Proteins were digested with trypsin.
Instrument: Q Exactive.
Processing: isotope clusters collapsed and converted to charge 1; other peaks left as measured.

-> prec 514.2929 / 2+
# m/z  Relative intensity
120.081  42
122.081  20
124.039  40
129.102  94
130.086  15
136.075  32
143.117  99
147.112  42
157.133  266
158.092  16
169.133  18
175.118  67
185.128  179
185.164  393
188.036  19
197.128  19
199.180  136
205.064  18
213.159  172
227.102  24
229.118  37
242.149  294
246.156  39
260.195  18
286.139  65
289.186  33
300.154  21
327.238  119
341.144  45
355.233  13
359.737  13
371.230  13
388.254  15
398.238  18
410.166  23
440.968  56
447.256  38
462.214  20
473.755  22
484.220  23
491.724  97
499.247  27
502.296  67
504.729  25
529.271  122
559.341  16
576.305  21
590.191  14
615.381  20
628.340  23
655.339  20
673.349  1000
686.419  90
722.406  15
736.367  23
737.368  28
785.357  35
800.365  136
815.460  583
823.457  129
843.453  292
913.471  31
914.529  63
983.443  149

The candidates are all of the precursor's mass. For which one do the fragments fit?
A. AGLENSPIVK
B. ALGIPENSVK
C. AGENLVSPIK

ALGIPENSVK, labeled B. b and y ions matched to peaks: 2 for A, 7 for B and 2 for C.

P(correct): 99%
Matched peaks:
147.112: y1
447.256: y4
673.349: y6
843.453: y8
185.128: b2
242.149: b3
355.233: b4
129.102: y1-H2O
130.086: y1-NH3
655.339: y6-H2O
157.133: a2
327.238: a4
341.144: int PEN